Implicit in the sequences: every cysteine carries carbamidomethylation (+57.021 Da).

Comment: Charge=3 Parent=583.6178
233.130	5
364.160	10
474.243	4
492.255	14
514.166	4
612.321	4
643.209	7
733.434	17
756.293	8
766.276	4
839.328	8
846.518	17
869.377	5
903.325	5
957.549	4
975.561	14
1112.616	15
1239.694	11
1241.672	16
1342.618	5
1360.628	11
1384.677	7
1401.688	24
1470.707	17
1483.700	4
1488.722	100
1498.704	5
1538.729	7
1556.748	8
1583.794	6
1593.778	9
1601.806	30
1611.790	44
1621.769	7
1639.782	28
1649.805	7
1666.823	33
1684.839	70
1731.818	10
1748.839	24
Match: M[+15.9949]LSCEHELLKKGCK [0.99]
Modified residues: oxidation on M1; Matched intensity: 52%; Cleavages seen: 9 of 13; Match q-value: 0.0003; Protein match: Cysteine-rich secretory protein 1 (Crisp1, Q03401); Location: 221-234; Protein's organism: Mus musculus; Observed mass: 1747.832 Da; Order taken from the database: C4-E5, L9-K10, G12-K14
Ions assigned: 233.13 = a2, 364.16 = y3, 474.24 = y4-H2O, 492.26 = y4, 514.17 = internal SCEH, 733.43 = y6, 839.33 = b7-CH4SO, 846.52 = y7, 903.33 = b7, 957.55 = y8-H2O, 975.56 = y8, 1112.62 = y9, 1401.69 = y11, 1470.71 = y12-H2O, 1488.72 = y12, 1538.73 = b13-CH4SO, 1583.79 = y13-H2O, 1601.81 = y13, 1748.84 = parent

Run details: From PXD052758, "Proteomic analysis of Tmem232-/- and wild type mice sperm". Taxonomy: Mus musculus. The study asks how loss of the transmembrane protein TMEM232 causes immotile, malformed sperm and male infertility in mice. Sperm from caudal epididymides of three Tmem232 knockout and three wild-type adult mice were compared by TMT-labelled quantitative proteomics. Sample details: material: sperm from caudal epididymis; time: 8 weeks old; multiplexed genotypes: Tmem232 knockout and wild type. Digestion was done with trypsin. Spectrometer: timsTOF Pro. The peak lists were processed by MaxQuant, which moves fragments of known charge to their 1+ m/z.